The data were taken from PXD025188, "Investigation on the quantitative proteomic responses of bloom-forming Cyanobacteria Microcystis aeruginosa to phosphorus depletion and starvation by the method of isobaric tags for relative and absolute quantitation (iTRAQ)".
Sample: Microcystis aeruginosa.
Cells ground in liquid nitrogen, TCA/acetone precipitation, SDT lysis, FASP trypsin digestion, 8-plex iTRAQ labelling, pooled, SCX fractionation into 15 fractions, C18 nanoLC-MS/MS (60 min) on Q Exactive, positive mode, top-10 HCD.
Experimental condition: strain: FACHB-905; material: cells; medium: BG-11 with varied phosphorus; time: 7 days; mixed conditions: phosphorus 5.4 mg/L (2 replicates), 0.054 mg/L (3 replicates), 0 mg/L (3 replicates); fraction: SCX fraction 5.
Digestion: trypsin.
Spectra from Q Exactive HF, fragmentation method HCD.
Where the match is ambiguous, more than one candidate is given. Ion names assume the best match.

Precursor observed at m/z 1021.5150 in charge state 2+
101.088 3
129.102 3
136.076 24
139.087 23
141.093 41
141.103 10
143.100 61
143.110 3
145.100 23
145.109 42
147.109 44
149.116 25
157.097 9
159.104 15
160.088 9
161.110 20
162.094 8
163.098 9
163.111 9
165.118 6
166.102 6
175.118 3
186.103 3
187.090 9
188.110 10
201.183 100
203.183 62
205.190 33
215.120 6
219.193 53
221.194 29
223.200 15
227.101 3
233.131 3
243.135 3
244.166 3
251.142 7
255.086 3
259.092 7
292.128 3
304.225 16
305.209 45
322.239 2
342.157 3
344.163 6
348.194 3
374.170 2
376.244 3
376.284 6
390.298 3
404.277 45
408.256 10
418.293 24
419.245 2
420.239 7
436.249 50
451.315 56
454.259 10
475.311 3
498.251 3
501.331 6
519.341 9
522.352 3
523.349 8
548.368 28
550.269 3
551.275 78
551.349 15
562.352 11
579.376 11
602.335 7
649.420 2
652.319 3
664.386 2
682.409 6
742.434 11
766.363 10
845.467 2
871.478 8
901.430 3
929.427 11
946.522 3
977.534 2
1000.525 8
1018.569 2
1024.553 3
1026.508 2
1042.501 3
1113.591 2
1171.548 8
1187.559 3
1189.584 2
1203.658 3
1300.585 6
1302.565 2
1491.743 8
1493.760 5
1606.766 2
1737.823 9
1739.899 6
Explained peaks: 451.315 y1 +K(+304.21) | 579.376 y2 +Q | 742.434 y3 +Y | 871.478 y4 +E | 1000.525 y5 +E | 1113.591 y6 +L | 1491.743 y9 +TNY | 1606.766 y10 +N(+0.98) | 436.249 b1 +(+304.21)-M | 551.275 b2 +N(+0.98) | 652.319 b3 +T | 766.363 b4 +N | 929.427 b5 +Y | 1042.501 b6 +L | 1171.548 b7 +E | 1300.585 b8 +E | 562.352 y2-NH3 | 408.256 a1 | 901.430 a5 | 136.076 immonium Y | 305.209 tag ion
Candidates:
  (+304.21)-MN(+0.98)TNYLEEYQK(+304.21) 0.99
Modified residues: an iTRAQ 8-plex tag on the N-terminus, deamidation on N2 and an iTRAQ 8-plex tag on K11 | Calculated mass: 2041.0288 Da | Error: -6.5 ppm | Bonds covered: 10 of 10 | Order taken from the database: none